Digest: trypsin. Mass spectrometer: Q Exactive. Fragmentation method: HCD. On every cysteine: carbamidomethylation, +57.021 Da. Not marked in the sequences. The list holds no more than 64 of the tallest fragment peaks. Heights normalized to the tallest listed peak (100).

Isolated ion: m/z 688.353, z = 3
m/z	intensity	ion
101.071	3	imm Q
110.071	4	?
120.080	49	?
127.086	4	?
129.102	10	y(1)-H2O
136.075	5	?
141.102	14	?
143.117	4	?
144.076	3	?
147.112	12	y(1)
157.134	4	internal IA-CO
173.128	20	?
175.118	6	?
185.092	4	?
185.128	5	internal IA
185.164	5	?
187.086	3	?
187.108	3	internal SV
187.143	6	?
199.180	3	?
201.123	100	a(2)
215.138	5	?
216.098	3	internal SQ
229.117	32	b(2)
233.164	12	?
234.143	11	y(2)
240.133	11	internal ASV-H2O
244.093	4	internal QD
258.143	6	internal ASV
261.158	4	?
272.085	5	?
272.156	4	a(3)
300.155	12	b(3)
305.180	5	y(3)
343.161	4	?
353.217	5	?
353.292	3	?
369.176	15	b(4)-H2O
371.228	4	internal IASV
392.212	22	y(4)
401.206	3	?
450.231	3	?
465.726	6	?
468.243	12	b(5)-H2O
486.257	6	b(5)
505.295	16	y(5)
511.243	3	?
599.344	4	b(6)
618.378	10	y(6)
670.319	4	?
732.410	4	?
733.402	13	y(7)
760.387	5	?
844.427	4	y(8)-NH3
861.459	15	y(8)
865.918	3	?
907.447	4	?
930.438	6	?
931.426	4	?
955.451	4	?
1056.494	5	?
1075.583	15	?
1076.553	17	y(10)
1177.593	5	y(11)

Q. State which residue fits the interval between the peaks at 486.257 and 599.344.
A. Spacing 113.087 -> leucine or isoleucine (L/I), residue mass 113.084.

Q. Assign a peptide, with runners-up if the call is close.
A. DIASVLADTTSQQDILSASK
Conf.: almost certain
Not ruled out: none

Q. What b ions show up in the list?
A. b2, b3, b5 and b6.

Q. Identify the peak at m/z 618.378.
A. The peak at m/z 618.378 comes from y(6), that is, the last 6 residues (ILSASK), charge 1+.

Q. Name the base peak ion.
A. Ion a(2) is the peak at m/z 201.123: the first 2 residues (DI), charge 1+, minus CO.

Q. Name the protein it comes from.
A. Talin-A (talA, P0CE95, Dictyostelium discoideum), residues 2022 to 2041.